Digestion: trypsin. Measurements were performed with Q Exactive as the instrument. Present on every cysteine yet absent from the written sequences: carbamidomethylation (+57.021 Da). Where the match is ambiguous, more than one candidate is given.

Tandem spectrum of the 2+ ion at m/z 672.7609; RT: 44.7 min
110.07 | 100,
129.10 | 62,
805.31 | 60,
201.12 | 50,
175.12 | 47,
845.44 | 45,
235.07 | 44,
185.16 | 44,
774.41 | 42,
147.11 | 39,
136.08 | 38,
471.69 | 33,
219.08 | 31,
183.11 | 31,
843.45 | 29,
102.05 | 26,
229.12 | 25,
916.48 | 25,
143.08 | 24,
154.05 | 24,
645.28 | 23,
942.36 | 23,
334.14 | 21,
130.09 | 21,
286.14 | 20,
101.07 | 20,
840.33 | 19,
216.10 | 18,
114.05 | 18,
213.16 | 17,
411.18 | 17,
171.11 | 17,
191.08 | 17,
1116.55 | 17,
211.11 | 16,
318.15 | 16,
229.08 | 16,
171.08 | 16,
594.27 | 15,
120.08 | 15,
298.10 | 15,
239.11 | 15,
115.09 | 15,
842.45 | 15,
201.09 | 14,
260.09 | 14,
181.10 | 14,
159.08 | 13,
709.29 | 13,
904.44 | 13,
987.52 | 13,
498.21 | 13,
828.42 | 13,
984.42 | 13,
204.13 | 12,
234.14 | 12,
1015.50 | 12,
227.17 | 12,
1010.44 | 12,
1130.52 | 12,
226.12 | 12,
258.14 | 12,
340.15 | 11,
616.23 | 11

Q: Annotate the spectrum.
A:
y1	175.12
y3	498.21
y4	645.28
y5	805.31
y6	942.36
y6²⁺	471.69
y9²⁺	616.23
b1	114.05
b2	229.08
b3-H2O	298.10
a2	201.09
H immonium	110.07
F immonium	120.08
Y immonium	136.08

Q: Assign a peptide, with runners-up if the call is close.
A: [Acetyl]-ADSSHCFYCR, 99%
Likely interfering peptide: SM[Oxidation]VAVMDSDSTGK, 2+, precursor 672.30. Ions: y1 147.11, y2 204.13, b2 235.07, b3 334.14, y6 594.27, y7 709.29, y8 840.33, y10 1010.44